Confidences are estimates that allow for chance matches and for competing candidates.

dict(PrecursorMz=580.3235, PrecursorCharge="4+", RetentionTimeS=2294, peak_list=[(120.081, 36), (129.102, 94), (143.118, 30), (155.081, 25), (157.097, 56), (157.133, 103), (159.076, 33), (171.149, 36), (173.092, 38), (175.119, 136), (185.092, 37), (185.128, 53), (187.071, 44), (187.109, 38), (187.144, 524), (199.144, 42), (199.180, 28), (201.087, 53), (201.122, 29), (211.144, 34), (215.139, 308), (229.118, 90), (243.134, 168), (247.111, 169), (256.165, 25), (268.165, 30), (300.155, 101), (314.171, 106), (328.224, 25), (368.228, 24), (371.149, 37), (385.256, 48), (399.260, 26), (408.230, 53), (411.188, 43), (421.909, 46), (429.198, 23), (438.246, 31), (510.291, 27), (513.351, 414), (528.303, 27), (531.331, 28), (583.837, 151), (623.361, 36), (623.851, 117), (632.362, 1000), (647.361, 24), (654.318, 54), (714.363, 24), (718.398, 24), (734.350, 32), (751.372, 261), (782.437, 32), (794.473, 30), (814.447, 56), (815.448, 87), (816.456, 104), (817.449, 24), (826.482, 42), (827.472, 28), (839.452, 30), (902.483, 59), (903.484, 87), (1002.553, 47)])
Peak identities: y_1 +R = 175.119 | y_3 +PL = 385.256 | y_4 +K = 513.351 | y_7 +PTD = 826.482 | y_10++ +PSR = 583.837 | y_11++ +P = 632.362 | y_11+++ = 421.909 | y_15++ = 839.452 | b_2 +TL = 215.139 | b_3 +L = 328.224 | b_5 +EA = 528.303 | y_3-NH3 = 368.228 | y_11-H2O++ = 623.361 | y_11-NH3++ = 623.851 | b_5-H2O = 510.291 | a_2 = 187.144 | internal PS-CO = 157.097 | internal AI-CO = 157.133 | internal DA-CO = 159.076 | internal EA-CO = 173.092 | internal PS = 185.092 | internal AI = 185.128 | internal DA = 187.071 | internal EA = 201.087 | internal ID-CO = 201.122 | internal PL = 211.144 | internal ID = 229.118 | internal LE = 243.134 | internal AID = 300.155 | internal LEA = 314.171 | internal EAID = 429.198 | internal PPSR = 438.246 | internal PSRPTD = 654.318
Peptide: TLLEAIDAIDPPSRPTDKPLR, probability 99%
Molecular formula: C102H172N28O33; Theoretical neutral mass: 2317.2642 Da; Error: +0.3 ppm; Explained intensity: 71%; Bond coverage: 10 of 20

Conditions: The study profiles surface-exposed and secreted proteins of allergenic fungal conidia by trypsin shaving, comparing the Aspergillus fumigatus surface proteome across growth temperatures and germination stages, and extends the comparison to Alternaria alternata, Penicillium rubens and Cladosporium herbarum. The protease here was trypsin. Source instrument: Q Exactive.